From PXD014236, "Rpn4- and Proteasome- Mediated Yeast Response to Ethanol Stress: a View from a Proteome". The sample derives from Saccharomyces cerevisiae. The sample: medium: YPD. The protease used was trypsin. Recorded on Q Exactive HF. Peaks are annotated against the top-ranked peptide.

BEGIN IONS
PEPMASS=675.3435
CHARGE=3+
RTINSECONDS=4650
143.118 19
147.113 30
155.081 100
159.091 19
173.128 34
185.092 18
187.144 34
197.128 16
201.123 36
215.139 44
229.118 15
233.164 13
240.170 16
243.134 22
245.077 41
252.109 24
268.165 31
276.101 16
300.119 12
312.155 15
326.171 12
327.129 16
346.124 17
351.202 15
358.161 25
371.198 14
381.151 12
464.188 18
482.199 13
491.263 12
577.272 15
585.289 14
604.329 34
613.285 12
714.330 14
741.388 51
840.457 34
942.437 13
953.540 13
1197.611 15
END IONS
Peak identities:
mz,ion
147.113,y1+
155.081,b2+
187.144,internal IT-CO
197.128,internal IT-H2O
201.123,internal LD-CO
215.139,internal IT
229.118,internal LD
240.170,a3+
243.134,internal EL
245.077,internal DE
252.109,internal HN
268.165,b3+
346.124,internal TDE
351.202,b4-H2O+
358.161,internal DEL
371.198,y6++
381.151,internal HNE
482.199,internal HNET
585.289,b6+
604.329,y5+
714.330,b7+
741.388,y6+
840.457,y7+
942.437,b9+
953.540,y8+
1197.611,y10+
Potential peptides:
1. PGITTDELDEIVHNETIK 0.99
Mods: none
Elemental formula: C87H142N22O33
Monoisotopic mass: 2023.0110 Da
Precursor mass error: -1.1 ppm
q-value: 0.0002
Taxon: Saccharomyces cerevisiae
Neutral mass: 2023.009 Da
Residues the ladder does not order: P1-G2, T4-D6, N14-I17